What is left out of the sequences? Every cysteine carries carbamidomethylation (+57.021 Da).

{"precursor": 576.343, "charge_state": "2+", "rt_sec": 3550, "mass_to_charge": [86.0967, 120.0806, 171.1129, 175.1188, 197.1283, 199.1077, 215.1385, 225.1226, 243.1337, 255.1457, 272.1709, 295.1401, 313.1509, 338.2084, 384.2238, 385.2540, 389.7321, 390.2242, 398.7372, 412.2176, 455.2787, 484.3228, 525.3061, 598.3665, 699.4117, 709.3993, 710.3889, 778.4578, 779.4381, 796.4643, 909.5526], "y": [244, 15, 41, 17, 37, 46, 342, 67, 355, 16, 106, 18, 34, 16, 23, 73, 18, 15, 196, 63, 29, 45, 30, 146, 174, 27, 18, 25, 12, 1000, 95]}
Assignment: ELLPTNVIPR
ID confidence: 0.99
Molecular formula: C52H90N14O15 | Intensity explained: 96% | Organism: Sordaria macrospora | Order taken from the database: E1-L2
Fragment assignments: 175.1188: y(1), 272.1709: y(2), 385.2540: y(3), 484.3228: y(4), 598.3665: y(5), 699.4117: y(6), 796.4643: y(7), 398.7372: y(7)^2, 909.5526: y(8), 455.2787: y(8)^2, 243.1337: b(2), 255.1457: y(2)-NH3, 778.4578: y(7)-H2O, 779.4381: y(7)-NH3, 389.7321: y(7)-H2O^2, 390.2242: y(7)-NH3^2, 225.1226: b(2)-H2O, 338.2084: b(3)-H2O, 215.1385: a(2), 171.1129: internal-PT-CO, 199.1077: internal-PT, 295.1401: internal-PTN-H2O, 313.1509: internal-PTN, 412.2176: internal-PTNV, 525.3061: internal-PTNVI, 86.0967: immonium L/I

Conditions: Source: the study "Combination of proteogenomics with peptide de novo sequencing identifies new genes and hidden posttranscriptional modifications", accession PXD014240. This sample is of Sordaria macrospora origin. Sample details: strain: R19027 (wild type); genotype: wild type; genome: PRJNA391581; material: mycelium; time: 7 days; medium: BMM liquid medium; method: trypsin digestion, pH 8. Peptides were generated by digestion with trypsin.